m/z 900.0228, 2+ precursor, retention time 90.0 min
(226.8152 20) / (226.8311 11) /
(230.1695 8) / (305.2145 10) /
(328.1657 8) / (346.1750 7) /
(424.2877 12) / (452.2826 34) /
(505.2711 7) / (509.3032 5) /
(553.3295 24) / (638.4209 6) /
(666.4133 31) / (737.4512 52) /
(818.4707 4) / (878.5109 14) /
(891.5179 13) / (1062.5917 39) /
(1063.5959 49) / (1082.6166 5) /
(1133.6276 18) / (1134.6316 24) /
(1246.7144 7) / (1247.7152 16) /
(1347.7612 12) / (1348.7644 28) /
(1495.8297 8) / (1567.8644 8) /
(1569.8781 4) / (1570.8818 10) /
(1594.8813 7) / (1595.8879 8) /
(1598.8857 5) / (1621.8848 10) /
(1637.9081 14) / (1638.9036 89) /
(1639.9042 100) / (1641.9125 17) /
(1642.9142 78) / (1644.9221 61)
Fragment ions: 305.21 -> cleaved tag | 328.17 -> int PFT-H2O | 346.18 -> int PFT | 424.29 -> a1 | 452.28 -> b1 | 505.27 -> y5 | 553.33 -> b2 | 638.42 -> a3 | 666.41 -> b3 | 737.45 -> b4 | 818.47 -> y8 | 1062.59 -> y10 | 1063.60 -> y10 isotope | 1082.62 -> b7 | 1133.63 -> y11 | 1134.63 -> y11 isotope | 1246.71 -> y12 | 1347.76 -> y13
Possible identities:
  [TMTpro]-FTLAPFTLVGATTR - 99%
PTMs: a TMTpro tag on the N-terminus | Formula: C78[13C]7H136N18[15N]2O22 | Error: -0.2 ppm | Share of listed intensity explained: 39% | Backbone bonds with an ion: 7 of 13 | Protein: Holliday junction branch migration complex subunit RuvB (ruvB, P61529) | Neutral mass: 1798.031 Da | Order taken from the database: P5-F6, L8-V9, G10-R14

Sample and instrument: The sample was obtained from Bdellovibrio bacteriovorus HD100. The sample: strain: HD100 and K-12 MG1655; material: cell pellet; genotype: wild type; medium: Ca/HEPES buffer. The digest was prepared with trypsin. The data come from Orbitrap Fusion Lumos.